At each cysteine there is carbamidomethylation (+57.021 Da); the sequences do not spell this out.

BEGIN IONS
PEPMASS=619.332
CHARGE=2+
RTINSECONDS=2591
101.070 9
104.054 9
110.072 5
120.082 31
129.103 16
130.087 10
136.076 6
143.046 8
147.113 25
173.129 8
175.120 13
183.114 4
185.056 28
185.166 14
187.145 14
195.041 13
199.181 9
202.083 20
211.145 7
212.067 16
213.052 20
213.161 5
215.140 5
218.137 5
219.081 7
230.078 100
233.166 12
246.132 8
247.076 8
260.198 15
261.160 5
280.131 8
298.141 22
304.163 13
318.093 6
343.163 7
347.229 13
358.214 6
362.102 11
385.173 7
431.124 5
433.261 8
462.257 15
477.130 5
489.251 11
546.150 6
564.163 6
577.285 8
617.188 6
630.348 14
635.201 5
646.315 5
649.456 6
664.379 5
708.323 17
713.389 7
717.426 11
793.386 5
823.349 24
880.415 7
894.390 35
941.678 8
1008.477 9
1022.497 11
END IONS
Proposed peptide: LFTVM[Oxidation]PASEVK
Confidence: high, 90%
Formula: C56H92N12O17S; Calculated mass: 1236.6424 Da; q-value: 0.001; Neutral mass: 1236.649 Da; Order taken from the database: L1-F2, T3-M5, P6-A7, S8-V10
Peak assignments: 147.113: y1, 462.257: y4, 630.348: y6, 489.251: y9++, 261.160: b2, 129.103: y1-H2O, 130.087: y1-NH3, 713.389: y7-CH4SO, 233.166: a2, 104.054: immonium M, 120.082: immonium F
Probable co-eluting peptide: DNIADMDDSIK/2 at m/z 618.78, with 230.078: b2, 260.198: y2, 343.163: b3, 347.229: y3, 577.285: y5, 708.323: y6, 823.349: y7, 894.390: y8

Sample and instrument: Sample details: organism: Treponema sp. T19; material: cell pellet. Enzyme: trypsin. Mass spectrometer used: Q Exactive.